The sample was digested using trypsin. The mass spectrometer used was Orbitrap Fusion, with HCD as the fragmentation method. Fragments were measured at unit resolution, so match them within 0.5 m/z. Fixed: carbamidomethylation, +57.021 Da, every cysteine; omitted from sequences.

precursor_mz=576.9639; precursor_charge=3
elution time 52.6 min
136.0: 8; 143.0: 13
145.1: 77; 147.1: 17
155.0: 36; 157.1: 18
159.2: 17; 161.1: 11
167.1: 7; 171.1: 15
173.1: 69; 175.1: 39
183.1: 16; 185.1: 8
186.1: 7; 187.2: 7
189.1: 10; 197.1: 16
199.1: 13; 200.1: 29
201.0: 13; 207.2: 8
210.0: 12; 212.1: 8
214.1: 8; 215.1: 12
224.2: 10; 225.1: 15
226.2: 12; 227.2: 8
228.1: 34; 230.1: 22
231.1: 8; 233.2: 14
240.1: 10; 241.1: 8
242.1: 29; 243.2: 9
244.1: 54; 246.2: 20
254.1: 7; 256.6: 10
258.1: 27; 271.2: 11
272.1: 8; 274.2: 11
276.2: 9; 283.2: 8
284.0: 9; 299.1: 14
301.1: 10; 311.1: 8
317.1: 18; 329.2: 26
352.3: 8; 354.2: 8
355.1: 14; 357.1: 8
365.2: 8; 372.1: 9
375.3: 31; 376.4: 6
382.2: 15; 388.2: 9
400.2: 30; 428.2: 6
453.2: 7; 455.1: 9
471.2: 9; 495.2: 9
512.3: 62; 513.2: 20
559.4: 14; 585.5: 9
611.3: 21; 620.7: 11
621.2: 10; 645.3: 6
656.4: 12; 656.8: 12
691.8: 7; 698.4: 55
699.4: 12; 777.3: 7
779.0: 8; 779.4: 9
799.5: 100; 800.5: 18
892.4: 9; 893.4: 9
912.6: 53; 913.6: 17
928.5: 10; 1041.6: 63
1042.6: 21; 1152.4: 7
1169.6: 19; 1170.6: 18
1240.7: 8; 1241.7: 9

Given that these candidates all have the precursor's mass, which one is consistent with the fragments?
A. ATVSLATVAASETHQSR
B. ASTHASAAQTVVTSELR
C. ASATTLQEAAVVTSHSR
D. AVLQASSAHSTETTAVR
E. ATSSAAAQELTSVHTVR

Candidate E, ATSSAAAQELTSVHTVR. A count of matched b and y ions gives 4 for A, 7 for B, 6 for C, 6 for D and 19 for E.

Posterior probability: 99%
Peak annotations: 145.1: a2; 155.0: b2-H2O; 173.1: b2; 175.1: y1; 274.2: y2; 329.2: b4-H2O; 375.3: y3; 376.4: y3 isotope; 471.2: b6-H2O; 512.3: y4; 513.2: y4 isotope; 585.5: y10^2; 611.3: y5; 656.4: y12^2; 691.8: y13^2; 698.4: y6; 699.4: y6 isotope; 779.4: y15^2; 799.5: y7; 800.5: y7 isotope; 912.6: y8; 913.6: y8 isotope; 1041.6: y9; 1042.6: y9 isotope; 1169.6: y10; 1170.6: y10 isotope; 1240.7: y11